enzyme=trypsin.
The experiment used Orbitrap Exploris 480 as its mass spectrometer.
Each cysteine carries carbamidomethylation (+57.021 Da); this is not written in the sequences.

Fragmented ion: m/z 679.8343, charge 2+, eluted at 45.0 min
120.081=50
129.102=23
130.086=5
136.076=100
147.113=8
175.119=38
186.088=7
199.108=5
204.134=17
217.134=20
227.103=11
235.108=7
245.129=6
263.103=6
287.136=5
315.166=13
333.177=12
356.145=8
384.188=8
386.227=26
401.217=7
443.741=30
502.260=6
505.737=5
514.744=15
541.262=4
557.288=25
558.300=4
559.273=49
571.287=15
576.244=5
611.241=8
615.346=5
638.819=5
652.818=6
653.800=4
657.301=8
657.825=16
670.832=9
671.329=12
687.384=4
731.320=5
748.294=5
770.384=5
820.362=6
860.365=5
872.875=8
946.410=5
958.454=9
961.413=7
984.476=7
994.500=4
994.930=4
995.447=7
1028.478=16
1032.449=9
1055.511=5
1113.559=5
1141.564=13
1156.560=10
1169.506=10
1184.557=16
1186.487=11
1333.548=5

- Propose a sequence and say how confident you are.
  ANTADDRITPER
Reliability: secure

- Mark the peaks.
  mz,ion
175.119,y1
401.217,y3
502.260,y4
615.346,y5
386.227,y6++
443.741,y7++
186.088,b2
287.136,b3
958.454,b9
1055.511,b10
1184.557,b11
384.188,y3-NH3
984.476,y8-NH3
1156.560,y10-NH3
670.832,parent-H2O++
671.329,parent-NH3++